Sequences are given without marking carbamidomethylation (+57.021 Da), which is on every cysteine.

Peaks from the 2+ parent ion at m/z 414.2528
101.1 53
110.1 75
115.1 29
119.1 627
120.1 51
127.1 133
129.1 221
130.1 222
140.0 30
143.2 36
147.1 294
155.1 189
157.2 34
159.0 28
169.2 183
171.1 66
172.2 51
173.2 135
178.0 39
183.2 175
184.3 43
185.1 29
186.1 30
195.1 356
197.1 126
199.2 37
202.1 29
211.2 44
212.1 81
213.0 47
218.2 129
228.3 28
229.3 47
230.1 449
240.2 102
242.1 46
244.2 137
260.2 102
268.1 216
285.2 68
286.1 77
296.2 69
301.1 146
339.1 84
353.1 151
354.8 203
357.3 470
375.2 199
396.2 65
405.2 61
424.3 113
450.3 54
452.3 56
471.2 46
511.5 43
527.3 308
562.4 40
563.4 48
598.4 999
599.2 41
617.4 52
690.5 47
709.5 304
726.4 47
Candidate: TQALGPLK (confidence 99%)
Modifications: none; Calculated mass: 826.4913 Da; Intensity explained: 45%; Backbone bonds with an ion: 6 of 7; Order taken from the database: L4-G5
Ions assigned: {"y6": 598.4, "y3": 357.3, "b2": 230.1, "y5": 527.3, "y7-NH3": 709.5, "y1": 147.1, "y1-NH3": 130.1, "y1-H2O": 129.1, "b3": 301.1, "y2": 260.2, "y3-H2O": 339.1, "b2-H2O": 212.1, "y7": 726.4, "y2-H2O": 242.1, "b5": 471.2, "a2": 202.1}

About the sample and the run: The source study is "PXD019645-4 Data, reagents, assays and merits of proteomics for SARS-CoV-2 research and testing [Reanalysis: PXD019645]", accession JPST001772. Spectral libraries for DIA and PRM assays of viral proteins were also generated. Peptides were produced with trypsin as the protease. Mass spectrometer: Orbitrap Fusion Lumos. Expect fragment mass errors of up to 0.5 m/z.